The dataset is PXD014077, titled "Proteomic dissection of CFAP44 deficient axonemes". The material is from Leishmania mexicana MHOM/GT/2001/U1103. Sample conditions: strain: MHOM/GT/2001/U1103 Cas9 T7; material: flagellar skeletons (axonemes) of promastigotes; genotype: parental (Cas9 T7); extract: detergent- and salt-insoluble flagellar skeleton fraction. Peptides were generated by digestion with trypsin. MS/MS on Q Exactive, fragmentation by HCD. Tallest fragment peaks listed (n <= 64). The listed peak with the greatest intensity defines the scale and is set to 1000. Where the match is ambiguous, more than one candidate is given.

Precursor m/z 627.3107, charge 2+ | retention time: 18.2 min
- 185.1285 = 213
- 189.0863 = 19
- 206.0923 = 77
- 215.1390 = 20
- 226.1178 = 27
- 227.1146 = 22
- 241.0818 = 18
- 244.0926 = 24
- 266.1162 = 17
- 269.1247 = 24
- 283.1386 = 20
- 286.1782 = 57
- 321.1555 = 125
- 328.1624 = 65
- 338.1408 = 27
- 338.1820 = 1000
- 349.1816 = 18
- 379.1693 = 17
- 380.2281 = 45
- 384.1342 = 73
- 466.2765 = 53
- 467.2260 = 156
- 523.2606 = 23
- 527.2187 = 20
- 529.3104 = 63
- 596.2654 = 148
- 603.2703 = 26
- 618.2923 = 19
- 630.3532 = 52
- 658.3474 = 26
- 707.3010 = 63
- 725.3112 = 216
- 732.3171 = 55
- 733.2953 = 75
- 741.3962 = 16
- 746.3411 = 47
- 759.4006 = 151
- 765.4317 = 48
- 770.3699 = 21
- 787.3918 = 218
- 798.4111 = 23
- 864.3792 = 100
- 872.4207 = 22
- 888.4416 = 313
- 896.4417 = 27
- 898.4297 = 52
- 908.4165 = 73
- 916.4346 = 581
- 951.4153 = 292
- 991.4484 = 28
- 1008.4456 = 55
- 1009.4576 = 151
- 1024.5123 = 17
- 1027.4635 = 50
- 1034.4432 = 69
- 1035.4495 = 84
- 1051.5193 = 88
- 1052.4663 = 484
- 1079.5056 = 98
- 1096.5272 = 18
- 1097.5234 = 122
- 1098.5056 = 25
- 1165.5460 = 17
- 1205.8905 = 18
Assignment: ALTSREEEYR - 99%
PTMs: none
Formula: C52H84N16O20
Calculated monoisotopic mass: 1252.6048 Da
Error: +1.6 ppm
Explained intensity: 72%
Bonds covered: 7 of 9
Taxon: Leishmania mexicana
Measured neutral mass: 1252.607 Da
Stretches of unproven order: A1-L2, S4-R5
Annotated peaks: 338.18 is y2+; 916.43 is b8+; 1052.47 is y8-NH3+; 888.44 is a8+; 951.42 is y7-NH3+; 787.39 is b7+; 725.31 is y5+; 185.13 is b2+; 467.23 is y3+; 759.40 is a7+; 596.27 is y4+; 321.16 is y2-NH3+; 864.38 is y6-NH3+; 1079.51 is b9+; 529.31 is b5+; 707.30 is y5-H2O+; 286.18 is b3+; 898.43 is b8-H2O+; 630.35 is a6+; 658.35 is b6+; 770.37 is b7-NH3+; 215.14 is int LT; 618.29 is precursor-H2O++; 189.09 is int TS; 1165.55 is y9-NH3+